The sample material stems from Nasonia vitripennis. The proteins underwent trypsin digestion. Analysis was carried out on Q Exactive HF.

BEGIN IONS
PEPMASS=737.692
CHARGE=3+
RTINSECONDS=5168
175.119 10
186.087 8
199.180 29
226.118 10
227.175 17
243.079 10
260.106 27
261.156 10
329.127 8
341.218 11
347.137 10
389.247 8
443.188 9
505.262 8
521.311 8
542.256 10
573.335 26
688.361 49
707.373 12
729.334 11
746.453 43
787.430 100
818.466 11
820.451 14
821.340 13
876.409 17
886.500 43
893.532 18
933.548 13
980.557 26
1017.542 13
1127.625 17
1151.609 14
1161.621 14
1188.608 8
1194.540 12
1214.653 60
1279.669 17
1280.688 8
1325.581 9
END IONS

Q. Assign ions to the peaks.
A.
573.335: y(6)
688.361: y(7)
787.430: y(8)
886.500: y(9)
1017.542: y(10)
1188.608: y(12)
227.175: b(2)
341.218: b(3)
729.334: b(7)
876.409: b(8)
1194.540: b(11)
1325.581: b(12)
199.180: a(2)
186.087: int NA

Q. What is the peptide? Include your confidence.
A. IINADSDFFGNMVVDAANAVK
Certainty: good
Competing matches: -
Apparently also in the isolation window: VPGASMILADLFNK/2 at m/z 738.40, with y(2) 261.156, y(4) 521.311, y(6) 707.373, y(7) 820.451, y(10) 1151.609, y(12) 1279.669